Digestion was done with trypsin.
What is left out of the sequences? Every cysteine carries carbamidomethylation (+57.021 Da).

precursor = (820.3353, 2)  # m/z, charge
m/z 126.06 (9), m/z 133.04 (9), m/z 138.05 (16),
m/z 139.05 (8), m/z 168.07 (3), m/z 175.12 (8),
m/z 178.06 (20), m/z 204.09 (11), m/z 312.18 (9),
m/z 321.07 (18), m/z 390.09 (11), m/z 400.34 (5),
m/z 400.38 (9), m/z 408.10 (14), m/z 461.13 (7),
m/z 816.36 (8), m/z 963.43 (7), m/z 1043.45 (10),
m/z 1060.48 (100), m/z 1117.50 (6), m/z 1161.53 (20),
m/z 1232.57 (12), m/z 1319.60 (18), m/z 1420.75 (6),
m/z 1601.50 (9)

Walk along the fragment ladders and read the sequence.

The precursor appears at m/z 820.3353 with charge 2+; its neutral mass is 1638.656 Da.

y ladder (C-terminus first), start = water + proton (19.018):
y1 175.12: +156.10 = R
y2 312.18: +137.06 = H
y? 816.36: +504.18 = unidentified residues
y? 963.43: +147.07 = F
y? 1060.48: +97.05 = P
y? 1161.53: +101.05 = T
y? 1232.57: +71.04 = A
y? 1319.60: +87.03 = S
Going from the last y ion to the whole peptide (MH+): 320.06 = maybe C(+57.02) + C(+57.02)

For the b series, read from the N-terminus and start from a proton (1.007):
b2 321.07: +320.06 = maybe C(+57.02) + C(+57.02)
b3 408.10: +87.03 = S

The steps fix <gap 320.06>SATPF<gap 504.18>HR, where a mass stands for residues that they leave open.

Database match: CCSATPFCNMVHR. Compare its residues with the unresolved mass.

- C[Carbamidomethyl]C[Carbamidomethyl]: calculated 320.061, observed 320.06
- C[Carbamidomethyl]NMV: calculated 504.182, observed 504.18
Peptide mass: 1638.652 Da (calculated).

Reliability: 99%
Fragment assignments:
mz,ion
175.12,y1
312.18,y2
816.36,y6
963.43,y7
1060.48,y8
1161.53,y9
1232.57,y10
1319.60,y11
321.07,b2
408.10,b3
1043.45,y8-NH3
390.09,b3-H2O
461.13,b4-H2O
133.04,a1